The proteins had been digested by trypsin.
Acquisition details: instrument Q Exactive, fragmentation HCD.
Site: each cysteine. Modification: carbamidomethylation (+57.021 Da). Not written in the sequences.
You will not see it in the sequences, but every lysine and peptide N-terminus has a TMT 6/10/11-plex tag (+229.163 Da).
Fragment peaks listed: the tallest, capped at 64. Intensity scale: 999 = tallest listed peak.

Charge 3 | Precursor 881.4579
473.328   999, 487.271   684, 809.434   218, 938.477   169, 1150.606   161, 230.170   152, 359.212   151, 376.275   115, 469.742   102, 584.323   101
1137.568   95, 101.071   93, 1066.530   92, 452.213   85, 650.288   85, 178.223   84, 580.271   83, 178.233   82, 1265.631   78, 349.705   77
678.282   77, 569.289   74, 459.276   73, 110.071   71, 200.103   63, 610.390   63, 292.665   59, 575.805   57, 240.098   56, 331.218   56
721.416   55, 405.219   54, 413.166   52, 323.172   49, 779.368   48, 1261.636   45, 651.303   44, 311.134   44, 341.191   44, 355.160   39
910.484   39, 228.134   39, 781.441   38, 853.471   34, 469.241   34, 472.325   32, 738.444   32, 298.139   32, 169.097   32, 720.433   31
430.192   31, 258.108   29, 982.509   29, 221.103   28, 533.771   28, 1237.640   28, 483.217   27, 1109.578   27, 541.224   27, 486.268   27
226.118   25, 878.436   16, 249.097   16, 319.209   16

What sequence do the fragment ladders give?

Given a precursor m/z of 881.4579 and a charge of 3+, the neutral mass equals 2641.352 Da.

y series, C-terminal end first, starting from the mass of water plus a proton (19.018):
y1 376.275: +357.257 = K(+229.16)
y2 473.328: +97.053 = P
y3 610.390: +137.062 = H
y4 738.444: +128.054 = Q
y5 853.471: +115.027 = D
y6 982.509: +129.038 = E
y8 1150.606: +168.097 = a mass that would fit A + P
Spacing between the final y ion and MH+: 1491.75 = a stretch of undetermined residues

With a proton (1.007) as the starting point, the b ladder from the N-terminus reads:
b1 359.212: +358.205 = E with the terminal +229.16
b2 487.271: +128.059 = Q
b3 584.323: +97.052 = P
b5 809.434: +225.111 = a mass that would fit P + Q
b6 938.477: +129.043 = E
b7 1066.530: +128.053 = Q
b8 1137.568: +71.038 = A
b9 1265.631: +128.063 = Q

Across the two ladders, b 1265.631 to the complement of y 1150.606: 227.13 = a mass that would fit A + R, or L/I + N, or Q + V

Combined: EQP[225.111 Da]EQAQ[227.13 Da][168.097 Da]EDQHPK. These steps give only the mass of each gap.

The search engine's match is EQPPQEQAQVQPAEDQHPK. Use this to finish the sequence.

The gap of 225.111 is PQ, calculated 225.111.
The gap of 227.13 is VQ, calculated 227.127.
The gap of 168.097 is PA, calculated 168.090.
Whole peptide: calculated 2641.350 Da, measured 2641.352.

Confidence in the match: very high, 99%
Assignments: 101.071 -> immonium Q | 110.071 -> immonium H | 169.097 -> internal-PA | 200.103 -> internal-QA | 226.118 -> internal-QP | 228.134 -> internal-QV | 230.170 -> whole tag | 240.098 -> internal-QE-H2O | 258.108 -> internal-QE | 298.139 -> internal-PAE | 323.172 -> internal-QPP | 331.218 -> a1 | 355.160 -> internal-PQE | 359.212 -> b1 | 376.275 -> y1 | 413.166 -> internal-PAED | 452.213 -> internal-PPQE | 459.276 -> a2 | 473.328 -> y2 | 483.217 -> internal-PQEQ | 487.271 -> b2 | 541.224 -> internal-PAEDQ | 575.805 -> y8++ | 580.271 -> internal-PPQEQ | 584.323 -> b3 | 610.390 -> y3 | 678.282 -> internal-PAEDQH | 720.433 -> y4-H2O | 721.416 -> y4-NH3 | 738.444 -> y4 | 781.441 -> a5 | 809.434 -> b5 | 853.471 -> y5 | 910.484 -> a6 | 938.477 -> b6 | 982.509 -> y6 | 1066.530 -> b7 | 1109.578 -> a8 | 1137.568 -> b8 | 1150.606 -> y8 | 1237.640 -> a9 | 1261.636 -> y9-NH3 | 1265.631 -> b9